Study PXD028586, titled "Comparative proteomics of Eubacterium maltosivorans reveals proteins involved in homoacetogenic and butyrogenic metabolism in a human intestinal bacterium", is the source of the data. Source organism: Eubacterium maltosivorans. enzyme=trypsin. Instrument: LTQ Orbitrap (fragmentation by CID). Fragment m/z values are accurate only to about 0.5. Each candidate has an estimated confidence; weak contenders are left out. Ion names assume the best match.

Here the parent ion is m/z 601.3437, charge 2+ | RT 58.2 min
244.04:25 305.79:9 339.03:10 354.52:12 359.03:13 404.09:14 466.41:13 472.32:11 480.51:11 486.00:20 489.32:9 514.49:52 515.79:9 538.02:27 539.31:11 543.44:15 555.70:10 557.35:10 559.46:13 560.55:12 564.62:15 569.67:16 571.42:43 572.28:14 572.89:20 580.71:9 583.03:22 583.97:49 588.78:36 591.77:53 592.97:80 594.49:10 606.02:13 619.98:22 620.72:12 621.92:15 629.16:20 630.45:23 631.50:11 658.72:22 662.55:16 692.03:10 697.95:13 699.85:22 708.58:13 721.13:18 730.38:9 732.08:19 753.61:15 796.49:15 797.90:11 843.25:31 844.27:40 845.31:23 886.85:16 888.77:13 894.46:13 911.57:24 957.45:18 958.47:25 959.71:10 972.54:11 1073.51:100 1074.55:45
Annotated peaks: 404.09 y4; 730.38 y7 +VQV; 843.25 y8 +I; 958.47 y9 +D; 1073.51 y10 +D; 244.04 b2 +KD; 359.03 b3 +D; 472.32 b4 +I; 571.42 b5 +V; 911.57 b8 +QVI; 894.46 b8-NH3; 572.28 b5 isotope; 1074.55 y10 isotope
Putative peptide: KDDIVQVISGK (confidence 99%)
Modified residues: none; Formula: C52H92N14O18; Theoretical neutral mass: 1200.6714 Da; Share of listed intensity explained: 27%; Bond coverage: 7 of 10; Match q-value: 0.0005; Protein: Large ribosomal subunit protein uL24 (rplX, A0A4P9C847); Protein positions: 9-19; Protein's organism: Eubacterium maltosivorans